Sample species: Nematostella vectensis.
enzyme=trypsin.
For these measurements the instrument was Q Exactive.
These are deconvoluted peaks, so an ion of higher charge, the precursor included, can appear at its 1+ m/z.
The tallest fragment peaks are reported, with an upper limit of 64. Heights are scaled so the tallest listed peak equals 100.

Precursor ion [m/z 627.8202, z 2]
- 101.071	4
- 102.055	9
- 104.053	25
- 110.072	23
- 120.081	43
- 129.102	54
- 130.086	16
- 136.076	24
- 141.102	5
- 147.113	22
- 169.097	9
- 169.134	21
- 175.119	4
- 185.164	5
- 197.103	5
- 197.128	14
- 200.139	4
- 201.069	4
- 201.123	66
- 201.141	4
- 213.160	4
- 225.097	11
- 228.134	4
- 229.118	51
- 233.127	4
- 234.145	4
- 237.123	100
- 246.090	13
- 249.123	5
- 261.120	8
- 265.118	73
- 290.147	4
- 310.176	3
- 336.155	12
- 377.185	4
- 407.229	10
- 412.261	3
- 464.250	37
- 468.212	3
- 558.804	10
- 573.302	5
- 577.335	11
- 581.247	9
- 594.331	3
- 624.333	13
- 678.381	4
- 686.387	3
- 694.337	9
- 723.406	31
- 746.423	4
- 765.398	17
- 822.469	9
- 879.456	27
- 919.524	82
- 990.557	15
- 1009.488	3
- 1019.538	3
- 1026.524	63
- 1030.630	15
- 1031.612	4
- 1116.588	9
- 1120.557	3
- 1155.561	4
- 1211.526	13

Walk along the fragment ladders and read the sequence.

The precursor sits at m/z 627.8202 with charge 2+, so the neutral mass is 1253.626 Da.

y-ion series, C-terminus onward, starting at 19.018 (water plus a proton):
y1 147.113: +128.095 = K
y2 310.176: +163.063 = Y
y3 407.229: +97.053 = P
y4 464.250: +57.021 = G
y5 577.335: +113.085 = L/I
y6 678.381: +101.046 = T
y8 879.456: +201.075 = a gap consistent with N + S
y9 1026.524: +147.068 = F
y10 1155.561: +129.037 = E
How far from the last y ion to MH+? 99.07 = V

The steps fix VEF(201.075 Da)TLGPYK, where a mass stands for residues that they leave open. L = Leu or Ile.

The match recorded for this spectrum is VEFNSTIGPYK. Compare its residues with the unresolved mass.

NS weighs 201.075, for the gap of 201.075.
Calculated mass 1253.629 Da; observed 1253.626 Da.

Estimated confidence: 0.99
Interpreted peaks:
ion	m/z
imm(E)	102.055
imm(F)	120.081
y1-18	129.102
y1-17	130.086
imm(Y)	136.076
y1	147.113
a2	201.123
b2	229.118
y2	310.176
y3	407.229
y4	464.250
y5	577.335
y6	678.381
y8	879.456
y9	1026.524
y10	1155.561